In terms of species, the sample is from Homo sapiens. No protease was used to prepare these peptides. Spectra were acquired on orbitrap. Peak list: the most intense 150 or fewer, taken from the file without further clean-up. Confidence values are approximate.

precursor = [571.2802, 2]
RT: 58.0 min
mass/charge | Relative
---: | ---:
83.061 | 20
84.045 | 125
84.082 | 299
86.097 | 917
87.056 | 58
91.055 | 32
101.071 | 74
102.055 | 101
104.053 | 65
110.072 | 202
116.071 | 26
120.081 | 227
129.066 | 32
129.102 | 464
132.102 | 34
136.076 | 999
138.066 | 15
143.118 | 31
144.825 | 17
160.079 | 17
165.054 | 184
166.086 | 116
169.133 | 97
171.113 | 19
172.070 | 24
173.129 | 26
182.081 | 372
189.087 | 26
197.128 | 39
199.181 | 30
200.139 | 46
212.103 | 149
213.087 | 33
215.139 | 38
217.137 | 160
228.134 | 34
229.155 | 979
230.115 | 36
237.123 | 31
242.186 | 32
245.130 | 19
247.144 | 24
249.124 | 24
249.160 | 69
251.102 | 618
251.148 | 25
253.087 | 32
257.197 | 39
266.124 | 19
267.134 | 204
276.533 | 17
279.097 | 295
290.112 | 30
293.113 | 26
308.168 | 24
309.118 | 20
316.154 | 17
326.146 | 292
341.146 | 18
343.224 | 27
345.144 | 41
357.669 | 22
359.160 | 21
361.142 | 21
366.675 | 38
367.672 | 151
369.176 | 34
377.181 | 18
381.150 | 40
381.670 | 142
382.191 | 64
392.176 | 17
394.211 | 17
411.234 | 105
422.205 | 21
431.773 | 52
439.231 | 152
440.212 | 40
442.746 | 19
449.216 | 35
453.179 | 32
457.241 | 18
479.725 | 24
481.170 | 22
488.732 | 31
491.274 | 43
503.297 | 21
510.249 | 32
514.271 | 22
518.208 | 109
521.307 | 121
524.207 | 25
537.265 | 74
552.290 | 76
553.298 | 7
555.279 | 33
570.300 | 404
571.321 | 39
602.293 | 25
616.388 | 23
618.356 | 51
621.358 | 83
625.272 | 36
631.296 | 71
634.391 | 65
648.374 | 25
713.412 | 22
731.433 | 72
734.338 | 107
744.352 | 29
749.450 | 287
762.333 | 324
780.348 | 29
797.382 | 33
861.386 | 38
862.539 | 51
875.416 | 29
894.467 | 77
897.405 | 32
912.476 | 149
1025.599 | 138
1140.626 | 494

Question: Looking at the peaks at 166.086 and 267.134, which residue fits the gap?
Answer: The observed gap, 101.048, agrees with the residue mass of threonine (T), 101.048.

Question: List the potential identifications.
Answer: MLHQDHITF
Estimated confidence: fairly confident

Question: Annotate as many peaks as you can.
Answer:
Imm-Q-NH3 84.045
Imm-L/I 86.097
Imm-Q 101.071
Imm-M 104.053
Imm-H 110.072
Imm-F 120.081
y1 166.086
a2 217.137
b2 245.130
y2-H2O 249.124
y2 267.134
int(HQD) 381.150
b6²⁺ 381.670
b3 382.191
y7-H2O²⁺ 440.212
y7²⁺ 449.216
b8-H2O²⁺ 479.725
b8²⁺ 488.732
b4 510.249
int(HQDH) 518.208
b5 625.272
a6 734.338
b6 762.333
b7 875.416
y7 897.405

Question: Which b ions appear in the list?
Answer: b2, b3, b4, b5, b6, b7 and b8.

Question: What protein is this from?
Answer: Cytoplasmic dynein 1 heavy chain 1 (DYNC1H1, Q14204), residues 3875 to 3883.